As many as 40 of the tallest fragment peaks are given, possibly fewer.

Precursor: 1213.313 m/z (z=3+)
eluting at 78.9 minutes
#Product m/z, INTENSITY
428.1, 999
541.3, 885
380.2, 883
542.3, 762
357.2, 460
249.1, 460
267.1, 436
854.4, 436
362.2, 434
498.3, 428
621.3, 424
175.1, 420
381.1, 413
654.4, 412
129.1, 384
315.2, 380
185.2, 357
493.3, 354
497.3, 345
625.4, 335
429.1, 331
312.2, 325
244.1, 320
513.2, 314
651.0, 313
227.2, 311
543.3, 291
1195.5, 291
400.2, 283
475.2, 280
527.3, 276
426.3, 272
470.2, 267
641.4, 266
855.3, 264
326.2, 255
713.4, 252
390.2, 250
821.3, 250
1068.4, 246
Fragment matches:
- y1-H2O, 129.1
- b2-H2O, 249.1
- b2, 267.1
- b3-H2O, 362.2
- b3, 380.2
- b9²⁺, 470.2
- b4-H2O, 475.2
- b4, 493.3
- y4, 498.3
- b5, 621.3
- b10, 1068.4
ID: EHLIQFGGGEPVDGKPIAVYGAGTGLGVAHLVHVDK 60%
Neutral mass: 3636.917 Da

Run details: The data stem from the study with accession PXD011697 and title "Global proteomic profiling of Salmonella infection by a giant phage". Species of origin: Salmonella phage SPN3US. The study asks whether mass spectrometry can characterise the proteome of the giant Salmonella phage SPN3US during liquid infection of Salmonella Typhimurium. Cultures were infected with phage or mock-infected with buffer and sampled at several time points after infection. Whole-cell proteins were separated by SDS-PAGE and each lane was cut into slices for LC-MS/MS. The sample: material: cells; medium: M9CA medium with glucose. The protein sample was treated with trypsin for digestion. The instrument in this experiment was Orbitrap Fusion Lumos. Expect fragment mass errors of up to 0.5 m/z.